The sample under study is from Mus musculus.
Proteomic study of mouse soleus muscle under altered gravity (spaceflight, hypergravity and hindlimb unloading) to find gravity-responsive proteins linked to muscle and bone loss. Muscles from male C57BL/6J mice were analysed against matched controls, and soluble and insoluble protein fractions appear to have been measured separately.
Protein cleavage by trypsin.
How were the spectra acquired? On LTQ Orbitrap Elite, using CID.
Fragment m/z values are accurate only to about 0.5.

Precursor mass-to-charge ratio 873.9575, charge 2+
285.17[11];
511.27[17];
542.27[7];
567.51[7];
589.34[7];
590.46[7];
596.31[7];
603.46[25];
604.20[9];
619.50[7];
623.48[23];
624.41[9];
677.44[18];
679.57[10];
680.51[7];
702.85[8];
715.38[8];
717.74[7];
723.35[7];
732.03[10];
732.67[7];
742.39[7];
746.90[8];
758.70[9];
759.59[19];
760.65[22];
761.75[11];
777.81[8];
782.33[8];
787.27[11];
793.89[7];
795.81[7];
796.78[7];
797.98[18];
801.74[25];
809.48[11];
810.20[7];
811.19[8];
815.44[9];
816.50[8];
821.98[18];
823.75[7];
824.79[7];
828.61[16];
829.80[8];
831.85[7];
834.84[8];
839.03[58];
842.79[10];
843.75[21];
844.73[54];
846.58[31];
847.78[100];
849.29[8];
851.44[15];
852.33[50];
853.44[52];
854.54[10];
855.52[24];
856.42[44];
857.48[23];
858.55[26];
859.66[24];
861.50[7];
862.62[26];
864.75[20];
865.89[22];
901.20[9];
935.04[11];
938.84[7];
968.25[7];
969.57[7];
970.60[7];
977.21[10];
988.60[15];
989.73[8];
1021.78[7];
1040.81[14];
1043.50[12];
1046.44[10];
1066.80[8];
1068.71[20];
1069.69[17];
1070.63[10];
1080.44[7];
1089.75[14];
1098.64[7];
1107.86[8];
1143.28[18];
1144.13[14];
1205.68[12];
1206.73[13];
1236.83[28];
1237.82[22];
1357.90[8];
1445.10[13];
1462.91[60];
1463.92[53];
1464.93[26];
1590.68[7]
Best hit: (cam)-ARPEFTLPVHFYGR - favoured, 80%
Measured neutral mass: 1745.900 Da
Matched peaks:
  285.17 b2
  511.27 b4
  542.27 y4
  679.57 y5
  732.03 y12++
  742.39 b6-NH3
  758.70 b12++
  759.59 b6
  760.65 y6-H2O
  761.75 y6-H2O 13C
  787.27 b13++
  810.20 y13++
  855.52 b7-NH3
  858.55 y7-NH3
  969.57 b8
  988.60 y8
  989.73 y8 13C
  1068.71 b9
  1069.69 b9 13C
  1089.75 y9
  1205.68 b10
  1236.83 y10
  1237.82 y10 13C
  1462.91 y12
  1463.92 y12 13C